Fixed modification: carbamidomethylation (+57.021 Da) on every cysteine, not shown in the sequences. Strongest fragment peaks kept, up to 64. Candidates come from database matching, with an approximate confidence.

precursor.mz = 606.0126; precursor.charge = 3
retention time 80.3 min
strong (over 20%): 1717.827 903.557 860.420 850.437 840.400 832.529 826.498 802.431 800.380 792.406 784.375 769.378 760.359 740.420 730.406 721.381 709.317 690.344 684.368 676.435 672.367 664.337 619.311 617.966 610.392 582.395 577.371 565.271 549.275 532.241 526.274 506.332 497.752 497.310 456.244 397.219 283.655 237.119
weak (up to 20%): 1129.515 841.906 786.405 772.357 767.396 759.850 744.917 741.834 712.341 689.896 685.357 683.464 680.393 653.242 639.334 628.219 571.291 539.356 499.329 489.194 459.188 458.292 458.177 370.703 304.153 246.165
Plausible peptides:
  ILDLNDTQAGVVAVIFK (0.90)
Chemical formula: C83H138N20O25; Matched intensity: 28%; Backbone bonds with an ion: 6 of 16; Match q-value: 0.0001; Measured neutral mass: 1815.016 Da
Fragment ions: internal LDLN 456.244, y4 506.332, y5 577.371, y13-H2O^2 672.367, y6 676.435, b6 684.368, b7-H2O 767.396, y8 832.529, y9 903.557

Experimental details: The specimen is from Flavobacterium johnsoniae. The study asks what the TamA-like lipoprotein TamL does in the Bacteroidota Flavobacterium johnsoniae, using an IPTG-controlled TamL depletion strain. Cells were grown with IPTG (TamL expressed) or without it (TamL depleted), and outer membrane fractions and outer membrane vesicles were compared by label-free proteomics, with lipidomics and pull-downs as further analyses. Conditions of this sample: medium: CYE medium. The peptides result from digestion with trypsin. For these measurements the instrument was timsTOF Pro.